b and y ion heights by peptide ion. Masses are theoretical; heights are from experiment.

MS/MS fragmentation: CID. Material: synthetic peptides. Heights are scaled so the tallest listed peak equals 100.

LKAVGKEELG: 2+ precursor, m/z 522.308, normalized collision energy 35
-----
(802.43,100) (y8+)
(484.79,70) (b9++)
(632.33,34) (y6+)
(731.39,25) (y7+)
(242.19,23) (b2+)
(465.77,20) (y9++)
(412.29,15) (b4+)
(855.49,11) (b8+)
(469.31,10) (b5+)
(428.25,9) (b8++)
(313.22,8) (b3+)
(597.41,7) (b6+)
(299.21,4) (b6++)
(575.30,4) (y5+)
(726.45,4) (b7+)
(189.12,3) (y2+)
(447.21,3) (y4+)
(401.72,2) (y8++)
(930.53,1) (y9+)
-----

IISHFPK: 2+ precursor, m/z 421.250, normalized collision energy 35
-----
(615.32,100) (y5+)
(227.18,15) (b2+)
(364.71,11) (y6++)
(391.23,9) (y3+)
(598.33,9) (b5+)
(728.41,8) (y6+)
(244.17,6) (y2+)
(308.17,6) (y5++)
(528.29,5) (y4+)
(451.27,3) (b4+)
(695.39,3) (b6+)
(147.11,2) (y1+)
(226.14,2) (b4++)
(314.21,2) (b3+)
-----

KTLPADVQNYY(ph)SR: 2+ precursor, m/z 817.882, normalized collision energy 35
-----
(1292.53,100) (y10+)
(646.77,60) (y10++)
(1009.41,55) (y7+)
(703.31,33) (y11++)
(626.35,28) (b6+)
(782.29,23) (y5+)
(1124.44,18) (y8+)
(753.83,14) (y12++)
(505.18,12) (y3+)
(668.24,12) (y4+)
(725.42,11) (b7+)
(1195.48,11) (y9+)
(343.23,9) (b3+)
(687.31,9) (b11++)
(1405.61,9) (y11+)
(1506.66,7) (y12+)
(1130.58,6) (b10+)
(511.32,5) (b5+)
(853.48,5) (b8+)
(910.35,3) (y6+)
(1373.61,3) (b11+)
(1460.65,3) (b12+)
(262.15,2) (y2+)
(565.80,2) (b10++)
(598.24,2) (y9++)
(730.83,2) (b12++)
(967.52,2) (b9+)
(313.68,1) (b6++)
(440.29,1) (b4+)
(484.26,1) (b9++)
-----

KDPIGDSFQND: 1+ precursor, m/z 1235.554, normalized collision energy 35
-----
(992.43,100) (y9+)
(626.31,24) (b6+)
(1102.52,22) (b10+)
(860.41,17) (b8+)
(988.47,17) (b9+)
(1107.46,11) (y10+)
(782.30,9) (y7+)
(713.35,4) (b7+)
(454.27,2) (b4+)
(610.25,2) (y5+)
(895.38,2) (y8+)
(511.29,1) (b5+)
-----

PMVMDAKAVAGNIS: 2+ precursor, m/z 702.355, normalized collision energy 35
-----
(943.47,100) (b9+)
(649.83,92) (b13++)
(945.50,46) (y10+)
(1014.51,46) (b10+)
(328.17,44) (b3+)
(593.29,41) (b12++)
(830.47,36) (y9+)
(574.24,33) (b5+)
(1076.54,33) (y11+)
(1175.61,31) (y12+)
(645.27,28) (b6+)
(461.24,26) (y5+)
(229.10,18) (b2+)
(773.37,18) (b7+)
(844.41,18) (b8+)
(459.21,15) (b4+)
(653.83,15) (y13++)
(759.44,15) (y8+)
(1071.53,15) (b11+)
(1185.58,15) (b12+)
(631.34,10) (y7+)
(390.20,8) (y4+)
(560.30,8) (y6+)
(536.27,5) (b11++)
(538.77,5) (y11++)
(219.13,3) (y2+)
-----

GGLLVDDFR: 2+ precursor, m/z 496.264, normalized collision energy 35
-----
(651.31,100) (y5+)
(552.24,77) (y4+)
(440.29,50) (b5+)
(341.22,39) (b4+)
(764.39,29) (y6+)
(228.13,24) (b3+)
(439.24,11) (y7++)
(322.19,10) (y2+)
(437.21,7) (y3+)
(382.70,6) (y6++)
(670.34,6) (b7+)
(555.31,4) (b6+)
(817.41,2) (b8+)
-----

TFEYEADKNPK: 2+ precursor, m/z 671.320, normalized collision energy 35
-----
(486.30,100) (y4+)
(964.47,92) (y8+)
(547.26,81) (y9++)
(1093.52,63) (y9+)
(856.34,57) (b7+)
(801.41,56) (y7+)
(1098.47,43) (b9+)
(620.80,32) (y10++)
(358.21,28) (y3+)
(482.74,27) (y8++)
(249.12,24) (b2+)
(378.17,23) (b3+)
(244.17,22) (y2+)
(601.33,22) (y5+)
(984.43,16) (b8+)
(541.23,10) (b4+)
(741.31,8) (b6+)
(549.74,4) (b9++)
-----